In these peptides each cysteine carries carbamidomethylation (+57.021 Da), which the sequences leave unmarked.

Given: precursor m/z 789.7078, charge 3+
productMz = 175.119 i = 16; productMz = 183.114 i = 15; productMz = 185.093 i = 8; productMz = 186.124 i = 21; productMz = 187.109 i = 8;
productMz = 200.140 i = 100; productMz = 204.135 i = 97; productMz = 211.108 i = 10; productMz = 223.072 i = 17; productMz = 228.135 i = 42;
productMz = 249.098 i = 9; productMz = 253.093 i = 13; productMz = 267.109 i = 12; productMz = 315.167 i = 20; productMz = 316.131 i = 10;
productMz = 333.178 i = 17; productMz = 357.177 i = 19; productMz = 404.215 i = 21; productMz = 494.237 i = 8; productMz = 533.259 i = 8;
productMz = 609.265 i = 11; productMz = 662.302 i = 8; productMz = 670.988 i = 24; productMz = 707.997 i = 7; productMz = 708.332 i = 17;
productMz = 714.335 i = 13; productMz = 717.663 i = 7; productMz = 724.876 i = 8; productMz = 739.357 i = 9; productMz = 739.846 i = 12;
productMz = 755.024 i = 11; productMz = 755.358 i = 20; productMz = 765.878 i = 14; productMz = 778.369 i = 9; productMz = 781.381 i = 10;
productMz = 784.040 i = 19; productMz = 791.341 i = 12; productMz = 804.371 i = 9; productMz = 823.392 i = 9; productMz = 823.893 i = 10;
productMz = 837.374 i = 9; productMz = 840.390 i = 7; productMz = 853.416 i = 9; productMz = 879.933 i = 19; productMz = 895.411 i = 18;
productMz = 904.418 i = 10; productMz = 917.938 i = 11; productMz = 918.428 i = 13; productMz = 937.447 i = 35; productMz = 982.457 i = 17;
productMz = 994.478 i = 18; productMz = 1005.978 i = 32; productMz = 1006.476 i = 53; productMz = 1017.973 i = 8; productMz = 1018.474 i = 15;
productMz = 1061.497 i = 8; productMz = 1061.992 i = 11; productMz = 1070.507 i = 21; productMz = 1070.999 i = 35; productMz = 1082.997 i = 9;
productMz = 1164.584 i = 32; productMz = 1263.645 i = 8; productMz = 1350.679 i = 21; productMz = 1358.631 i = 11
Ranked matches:
1) NLEHDLDNIREQVEEEAEGK | 0.99
Calculated mass: 2366.0986 Da; Matched intensity: 67%; Backbone bonds with an ion: 14 of 19; Neutral mass: 2366.102 Da
Fragment assignments:
m/z 186.124: y2-H2O
m/z 187.109: y2-NH3
m/z 200.140: a2
m/z 204.135: y2
m/z 211.108: b2-NH3
m/z 228.135: b2
m/z 249.098: int(EH-H2O)
m/z 253.093: int(HD)
m/z 267.109: int(EH)
m/z 315.167: y3-H2O
m/z 333.178: y3
m/z 357.177: b3
m/z 404.215: y4
m/z 494.237: b4
m/z 533.259: y5
m/z 609.265: b5
m/z 662.302: y6
m/z 670.988: y17(3+)
m/z 739.357: b12(2+)
m/z 765.878: y13(2+)
m/z 784.040: precursor-NH3(3+)
m/z 791.341: y7
m/z 823.392: y14(2+)
m/z 823.893: y14(2+)+i
m/z 837.374: b7
m/z 853.416: b14(2+)
m/z 879.933: y15(2+)
m/z 917.938: b15(2+)
m/z 937.447: y16(2+)
m/z 982.457: b16(2+)
m/z 1005.978: y17(2+)
m/z 1006.476: y17(2+)+i
m/z 1017.973: b17(2+)
m/z 1018.474: y9
m/z 1061.497: y18-H2O(2+)
m/z 1061.992: y18-NH3(2+)
m/z 1070.507: y18(2+)

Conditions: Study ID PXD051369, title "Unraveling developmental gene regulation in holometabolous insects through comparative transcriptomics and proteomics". Sample source (organism): Bombyx mori. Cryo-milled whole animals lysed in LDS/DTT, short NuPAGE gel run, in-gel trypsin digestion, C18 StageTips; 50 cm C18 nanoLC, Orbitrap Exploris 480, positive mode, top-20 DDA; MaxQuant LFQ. Digestion was done with trypsin. Fragmentation: HCD; instrument: Orbitrap Exploris 480.